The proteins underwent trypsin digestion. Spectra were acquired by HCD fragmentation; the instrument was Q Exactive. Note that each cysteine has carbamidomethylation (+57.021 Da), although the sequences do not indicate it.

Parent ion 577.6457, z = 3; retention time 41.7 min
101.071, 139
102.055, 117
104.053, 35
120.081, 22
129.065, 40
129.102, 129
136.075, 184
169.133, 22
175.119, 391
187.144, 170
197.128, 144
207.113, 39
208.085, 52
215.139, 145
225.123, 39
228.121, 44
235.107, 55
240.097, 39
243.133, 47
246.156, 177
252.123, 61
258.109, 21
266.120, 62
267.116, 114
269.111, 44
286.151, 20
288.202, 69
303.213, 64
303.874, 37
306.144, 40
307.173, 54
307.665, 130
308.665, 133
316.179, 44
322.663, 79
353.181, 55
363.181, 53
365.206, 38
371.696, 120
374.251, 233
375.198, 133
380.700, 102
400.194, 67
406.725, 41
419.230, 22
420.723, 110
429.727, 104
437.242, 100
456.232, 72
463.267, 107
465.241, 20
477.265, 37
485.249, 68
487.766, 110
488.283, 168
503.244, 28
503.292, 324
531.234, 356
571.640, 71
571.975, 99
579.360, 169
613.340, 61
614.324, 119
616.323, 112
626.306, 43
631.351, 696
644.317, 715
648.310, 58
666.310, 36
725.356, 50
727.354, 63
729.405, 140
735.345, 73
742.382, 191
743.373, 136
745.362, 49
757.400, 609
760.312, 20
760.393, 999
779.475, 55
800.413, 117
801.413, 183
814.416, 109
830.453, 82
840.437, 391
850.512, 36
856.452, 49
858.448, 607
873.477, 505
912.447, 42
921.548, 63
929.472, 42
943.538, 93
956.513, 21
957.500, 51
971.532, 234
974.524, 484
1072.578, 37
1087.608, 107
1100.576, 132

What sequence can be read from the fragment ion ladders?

The precursor ion (m/z 577.6457, charge 3+) has a neutral mass of 1729.915 Da.

The y series goes from the C-terminus, and its starting value is water plus a proton (19.018):
y1 175.119: +156.101 = R
y2 303.213: +128.094 = K
y3 374.251: +71.038 = A
y4 503.292: +129.041 = E
y5 631.351: +128.059 = Q
y6 760.393: +129.042 = E
y7 873.477: +113.084 = L/I
y8 974.524: +101.047 = T
y9 1087.608: +113.084 = L/I
From the last y ion to the intact peptide (MH+): 643.31 = a gap, not read here

Reading the b ions from the N-terminus, with a proton (1.007) as the start:
b2 286.151: +285.144 = perhaps E + R, or V + W (order unknown)
b3 400.194: +114.043 = N
b4 531.234: +131.040 = M
b5 644.317: +113.083 = L/I
b6 757.400: +113.083 = L/I
b7 858.448: +101.048 = T
b8 971.532: +113.084 = L/I
b9 1100.576: +129.044 = E

Partial sequence: [285.144]NMLLTLEQEAKR. L is written for L/I.

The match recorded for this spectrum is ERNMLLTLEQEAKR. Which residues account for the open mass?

285.144 Da is ER, whose residues add up to 285.144.
Its calculated mass is 1729.915 Da, and the precursor gives 1729.915.

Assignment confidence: secure
Peak labels: 175.119 is y1 +R; 303.213 is y2 +K; 374.251 is y3 +A; 503.292 is y4 +E; 631.351 is y5 +Q; 316.179 is y5^2; 760.393 is y6 +E; 380.700 is y6^2; 873.477 is y7 +L; 437.242 is y7^2; 974.524 is y8 +T; 487.766 is y8^2; 1087.608 is y9 +L; 286.151 is b2 +ER; 400.194 is b3 +N; 531.234 is b4 +M; 266.120 is b4^2; 644.317 is b5 +L; 322.663 is b5^2; 757.400 is b6 +L; 858.448 is b7 +T; 429.727 is b7^2; 971.532 is b8 +L; 1100.576 is b9 +E; 613.340 is y5-18; 614.324 is y5-17; 307.173 is y5-18^2; 307.665 is y5-17^2; 742.382 is y6-18; 743.373 is y6-17; 371.696 is y6-18^2; 856.452 is y7-17; 956.513 is y8-18; 957.500 is y8-17; 626.306 is b5-18; 840.437 is b7-18; 420.723 is b7-18^2; 477.265 is b8-18^2; 102.055 is a1; 616.323 is a5; 729.405 is a6; 830.453 is a7; 943.538 is a8; 1072.578 is a9; 571.640 is precursor-18^3; 187.144 is LT-28 internal; 197.128 is LT-18 internal; 215.139 is LT internal; 225.123 is LE-18 internal; 240.097 is EQ-18 internal; 243.133 is LE internal; 258.109 is EQ internal; 101.071 is immonium Q; 104.053 is immonium M; 571.975 is precursor-18^3 iso1
Likely interfering peptide: YAAASLPPLPR, charge 2, m/z 578.33; its peaks: 235.107 is b2; 306.144 is b3; 579.360 is y5; 779.475 is y7; 850.512 is y8; 921.548 is y9